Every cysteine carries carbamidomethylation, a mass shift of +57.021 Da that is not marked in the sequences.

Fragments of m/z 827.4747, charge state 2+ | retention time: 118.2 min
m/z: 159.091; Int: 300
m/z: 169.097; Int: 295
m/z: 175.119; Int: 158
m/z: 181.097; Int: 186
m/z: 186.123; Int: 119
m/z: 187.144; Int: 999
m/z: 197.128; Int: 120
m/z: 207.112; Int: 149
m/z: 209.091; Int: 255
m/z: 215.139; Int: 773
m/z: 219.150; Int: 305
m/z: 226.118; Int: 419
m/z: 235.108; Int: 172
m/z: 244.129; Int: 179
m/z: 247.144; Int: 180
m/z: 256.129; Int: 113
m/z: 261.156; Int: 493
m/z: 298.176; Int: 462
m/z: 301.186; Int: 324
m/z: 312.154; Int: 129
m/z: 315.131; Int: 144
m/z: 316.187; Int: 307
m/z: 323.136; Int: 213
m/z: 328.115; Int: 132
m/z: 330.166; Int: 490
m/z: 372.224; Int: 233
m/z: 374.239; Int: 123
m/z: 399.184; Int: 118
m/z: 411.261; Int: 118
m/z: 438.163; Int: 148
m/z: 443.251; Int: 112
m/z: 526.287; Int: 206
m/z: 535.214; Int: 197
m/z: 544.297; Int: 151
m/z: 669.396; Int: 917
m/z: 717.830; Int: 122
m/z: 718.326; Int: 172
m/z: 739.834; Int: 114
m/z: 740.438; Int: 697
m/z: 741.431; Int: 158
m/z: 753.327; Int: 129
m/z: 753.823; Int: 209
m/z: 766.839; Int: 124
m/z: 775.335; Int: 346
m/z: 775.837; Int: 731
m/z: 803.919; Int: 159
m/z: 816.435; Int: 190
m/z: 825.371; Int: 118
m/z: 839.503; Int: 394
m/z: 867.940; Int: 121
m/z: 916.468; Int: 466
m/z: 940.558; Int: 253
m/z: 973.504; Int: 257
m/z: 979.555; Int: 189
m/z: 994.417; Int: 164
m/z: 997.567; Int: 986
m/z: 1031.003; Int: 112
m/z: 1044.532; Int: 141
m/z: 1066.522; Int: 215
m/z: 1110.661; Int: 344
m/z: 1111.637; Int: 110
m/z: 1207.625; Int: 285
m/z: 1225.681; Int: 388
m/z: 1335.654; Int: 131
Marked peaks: y3 +GPK = 301.186, y4 +A = 372.224, y7 +PSL = 669.396, y8 +A = 740.438, y9 +V = 839.503, y10 +T = 940.558, y11 +G = 997.567, y12 +L = 1110.661, y13 +D = 1225.681, b2 +TL = 215.139, b3 +T = 316.187, b5 +LD = 544.297, y11-H2O = 979.555, b2-H2O = 197.128, b3-H2O = 298.176, b4-H2O = 411.261, b5-H2O = 526.287, a2 = 187.144, int AP = 169.097, int AGP = 226.118, int APS = 256.129, int TLD-H2O = 312.154, int TLD = 330.166, int LTLD = 443.251
Rank 1: TLTLDLGTVAPSLAGPK (99%)
Modifications: none
Chemical formula: C74H128N18O24
Monoisotopic mass: 1652.9349 Da
Mass error: -0.0 ppm
Explained intensity: 54%
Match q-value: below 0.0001
Observed mass: 1652.935 Da

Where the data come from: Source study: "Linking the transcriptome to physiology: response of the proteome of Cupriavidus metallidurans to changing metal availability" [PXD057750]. The analysed material came from Cupriavidus metallidurans CH34. Experimental condition: medium: Tris-buffered mineral salt medium with sodium gluconate. Digestion: trypsin. The fragmentation method was HCD, and the measurements were made on Orbitrap Exploris 480.